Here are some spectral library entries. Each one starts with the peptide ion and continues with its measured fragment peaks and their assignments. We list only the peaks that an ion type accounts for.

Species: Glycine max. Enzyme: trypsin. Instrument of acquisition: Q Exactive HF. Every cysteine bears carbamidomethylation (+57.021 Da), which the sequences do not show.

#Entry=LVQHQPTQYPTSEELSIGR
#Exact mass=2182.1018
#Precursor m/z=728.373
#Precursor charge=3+
#peak_mz|Int.|label
171.112|194|IG internal
175.118|105|y1
185.164|188|a2
199.107|111|PT internal
212.103|85|TQ-18 internal
213.159|79|b2
230.112|117|TQ internal
232.139|73|y2
266.124|222|QH internal
327.168|59|QPT internal
341.218|222|b3
345.224|67|y3
394.185|69|QHQ internal
432.257|206|y4
478.278|64|b4
545.341|245|y5
606.337|470|b5
674.382|92|y6
803.423|176|y7
890.459|457|y8
932.490|271|b8
991.512|224|y9
1070.554|278|y10-18
1088.561|1000|y10
1095.562|229|b9
1251.621|88|y11
Certainty: high

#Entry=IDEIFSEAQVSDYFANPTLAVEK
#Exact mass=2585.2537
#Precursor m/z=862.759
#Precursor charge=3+
#peak_mz|Int.|label
199.107|81|PT internal
200.102|212|AQ internal
201.122|187|a2
212.102|77|NP internal
215.138|167|TL internal
217.081|86|SE internal
228.135|77|QV internal
229.117|459|b2
243.133|197|EI internal
245.076|267|DE internal
258.145|214|y2-18
276.155|96|y2
299.172|98|AQV internal
311.136|105|YF internal
358.160|1000|b3
375.226|222|y3
383.230|157|PTLA internal
446.260|351|y4
505.229|166|DEIF internal
559.346|85|y5
618.318|75|b5
757.441|894|y7
871.486|554|y8
942.526|582|y9
1033.473|200|b9
1089.588|275|y10
1132.554|104|b10
Certainty: high

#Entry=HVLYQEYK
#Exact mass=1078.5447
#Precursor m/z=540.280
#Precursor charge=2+
#peak_mz|Int.|label
84.045|114|immonium E-18
84.081|271|immonium K-17
86.097|310|immonium L/I
101.071|118|immonium Q
102.055|126|immonium E
110.072|1000|immonium H
129.102|306|y1-18
130.086|151|y1-17
136.076|455|immonium Y
147.113|274|y1
209.140|636|a2
237.134|301|b2
258.108|97|QE internal
292.128|69|YQ internal
310.175|181|y2
332.208|140|b3-18
350.218|84|b3
405.213|65|LYQ internal
421.169|61|YQE internal
534.253|66|LYQE internal
550.250|64|y4-17
843.425|133|y6
Certainty: high

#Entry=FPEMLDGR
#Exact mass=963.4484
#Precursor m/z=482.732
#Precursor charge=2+
#peak_mz|Int.|label
70.066|1000|immonium P
84.045|97|immonium E-18
86.097|943|immonium L/I
88.040|51|immonium D
102.056|83|immonium E
104.053|91|immonium M
120.081|878|immonium F
158.092|65|y1-17
175.119|180|y1
199.107|161|PE-28 internal
217.134|102|a2
227.102|172|PE internal
232.140|352|y2
245.129|57|b2
347.166|58|y3
409.197|54|y7^2
460.253|66|y4
591.291|218|y5
720.335|199|y6
817.386|64|y7
Certainty: high